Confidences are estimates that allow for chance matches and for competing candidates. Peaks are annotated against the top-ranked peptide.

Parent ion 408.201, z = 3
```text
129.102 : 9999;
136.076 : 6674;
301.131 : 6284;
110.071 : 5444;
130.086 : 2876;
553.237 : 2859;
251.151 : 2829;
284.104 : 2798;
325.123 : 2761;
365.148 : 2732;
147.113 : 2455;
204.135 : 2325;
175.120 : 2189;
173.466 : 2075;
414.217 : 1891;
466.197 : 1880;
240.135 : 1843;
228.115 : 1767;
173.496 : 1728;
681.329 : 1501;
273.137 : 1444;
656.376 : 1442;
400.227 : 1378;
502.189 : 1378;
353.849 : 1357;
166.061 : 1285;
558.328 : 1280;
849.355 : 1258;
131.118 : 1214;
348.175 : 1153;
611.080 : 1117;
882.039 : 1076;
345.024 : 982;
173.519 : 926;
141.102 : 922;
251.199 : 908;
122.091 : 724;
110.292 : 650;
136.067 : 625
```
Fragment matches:
110.071,imm H
129.102,y1-H2O+
130.086,y1-NH3+
136.076,imm Y
147.113,y1+
204.135,y2+
251.151,int(HL)
273.137,a2+
301.131,b2+
353.849,y9+++
365.148,y3+
414.217,b3+
466.197,y4+
553.237,y5+
681.329,y6+
Sequences that fit:
* YHLQKSTC[Carboxymethyl]GK 99%
Mods: carboxymethylation on C8
Formula: C52H83N15O17S
Explained intensity: 61%
Bond coverage: 9 of 9
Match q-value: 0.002
Protein: Large ribosomal subunit protein eL37 (RPL37, P61927)
Location: 27-36
Neutral mass: 1221.581 Da
Peptide ends: one end was not made by the enzyme

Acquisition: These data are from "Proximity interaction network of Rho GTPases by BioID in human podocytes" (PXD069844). Origin (species): Homo sapiens. Sample details: material: immortalized podocytes, streptavidin pulldown; treatment: BioID bait Rac1; genotype: wild type. The digest was prepared with trypsin. The instrument in this experiment was Orbitrap Fusion.